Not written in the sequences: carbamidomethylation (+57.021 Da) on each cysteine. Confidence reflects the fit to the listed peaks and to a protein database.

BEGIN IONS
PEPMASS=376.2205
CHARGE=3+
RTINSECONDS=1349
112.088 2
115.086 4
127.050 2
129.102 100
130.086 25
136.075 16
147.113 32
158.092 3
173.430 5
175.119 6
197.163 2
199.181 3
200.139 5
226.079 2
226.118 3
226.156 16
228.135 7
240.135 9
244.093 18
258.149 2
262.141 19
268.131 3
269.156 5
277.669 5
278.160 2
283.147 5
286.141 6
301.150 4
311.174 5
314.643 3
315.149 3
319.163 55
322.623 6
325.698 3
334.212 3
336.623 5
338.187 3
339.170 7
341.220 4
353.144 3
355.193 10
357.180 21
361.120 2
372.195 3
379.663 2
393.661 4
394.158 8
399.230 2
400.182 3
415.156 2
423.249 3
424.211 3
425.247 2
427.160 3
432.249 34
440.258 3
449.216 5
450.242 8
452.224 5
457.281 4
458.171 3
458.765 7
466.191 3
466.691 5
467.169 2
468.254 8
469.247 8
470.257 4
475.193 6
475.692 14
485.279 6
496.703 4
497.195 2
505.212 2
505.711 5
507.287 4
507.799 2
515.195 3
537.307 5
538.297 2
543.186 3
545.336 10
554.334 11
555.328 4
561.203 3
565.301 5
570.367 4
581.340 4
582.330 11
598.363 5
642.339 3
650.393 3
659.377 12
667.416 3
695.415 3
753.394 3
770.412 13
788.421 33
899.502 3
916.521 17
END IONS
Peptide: IPKENLLGDK (99%)
Theoretical neutral mass: 1125.6394 Da
Bonds covered: 9 of 9
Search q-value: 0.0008
Organism: Fusobacterium nucleatum
Order not shown by the fragments: none
Assignments: 129.102 [y1-H2O] | 319.163 [y3] | 432.249 [y4] | 788.421 [y7] | 147.113 [y1] | 130.086 [y1-NH3] | 357.180 [internal ENL] | 262.141 [y2] | 916.521 [y8] | 770.412 [y7-H2O] | 659.377 [y6] | 582.330 [b5] | 554.334 [a5] | 545.336 [y5] | 469.247 [internal PKEN] | 450.242 [y8-NH3^2+] | 458.765 [y8^2+] | 339.170 [internal ENL-H2O] | 286.141 [internal LGD] | 485.279 [internal KENL] | 565.301 [b5-NH3] | 341.220 [internal NLL] | 301.150 [y3-H2O] | 507.287 [y9^2+] | 899.502 [y8-NH3] | 695.415 [b6] | 667.416 [a6] | 399.230 [internal LLGD]

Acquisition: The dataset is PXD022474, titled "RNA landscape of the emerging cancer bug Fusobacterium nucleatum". Taxon: Fusobacterium nucleatum subsp. nucleatum ATCC 23726. Conditions of this sample: strain: ATCC 23726. The digestion used trypsin. MS instrument: Orbitrap Fusion | fragmentation: HCD.